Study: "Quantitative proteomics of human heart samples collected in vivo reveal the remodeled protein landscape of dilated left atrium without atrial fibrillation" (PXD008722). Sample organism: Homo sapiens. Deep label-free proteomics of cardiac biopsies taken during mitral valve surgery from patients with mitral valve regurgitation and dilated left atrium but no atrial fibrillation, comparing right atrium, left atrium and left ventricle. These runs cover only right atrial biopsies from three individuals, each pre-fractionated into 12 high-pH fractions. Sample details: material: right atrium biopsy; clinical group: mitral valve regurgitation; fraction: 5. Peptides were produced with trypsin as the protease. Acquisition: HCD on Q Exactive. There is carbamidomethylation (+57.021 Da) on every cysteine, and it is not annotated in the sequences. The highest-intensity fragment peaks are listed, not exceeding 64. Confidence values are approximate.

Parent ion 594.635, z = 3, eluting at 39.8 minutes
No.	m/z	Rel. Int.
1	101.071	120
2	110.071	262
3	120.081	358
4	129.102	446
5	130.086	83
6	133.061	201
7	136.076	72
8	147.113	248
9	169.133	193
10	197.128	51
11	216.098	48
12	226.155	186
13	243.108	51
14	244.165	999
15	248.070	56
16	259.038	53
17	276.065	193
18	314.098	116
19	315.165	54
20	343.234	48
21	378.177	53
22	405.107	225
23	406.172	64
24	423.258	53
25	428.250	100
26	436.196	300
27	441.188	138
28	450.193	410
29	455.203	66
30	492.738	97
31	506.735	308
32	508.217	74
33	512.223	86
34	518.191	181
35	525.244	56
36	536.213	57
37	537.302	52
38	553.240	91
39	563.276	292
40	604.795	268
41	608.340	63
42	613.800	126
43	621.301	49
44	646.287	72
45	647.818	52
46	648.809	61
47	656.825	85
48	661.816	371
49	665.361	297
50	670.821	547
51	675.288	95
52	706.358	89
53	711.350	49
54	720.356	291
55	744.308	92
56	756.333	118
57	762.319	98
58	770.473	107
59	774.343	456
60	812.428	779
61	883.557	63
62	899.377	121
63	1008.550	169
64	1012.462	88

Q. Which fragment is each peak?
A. {"Q immonium": 101.071, "F immonium": 120.081, "y1-18": 129.102, "y1-17": 130.086, "Y immonium": 136.076, "y1": 147.113, "int GAN": 243.108, "a2": 248.070, "b2": 276.065, "b3": 405.107, "int GANY": 406.172, "y3": 423.258, "b4": 518.191, "y4": 537.302, "y5": 608.340, "b5": 646.287, "y6": 665.361, "b6-18": 756.333, "b6": 774.343, "y7": 812.428, "y9": 1008.550}

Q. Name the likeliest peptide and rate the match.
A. DCEIKQPVFGANYIK [0.99]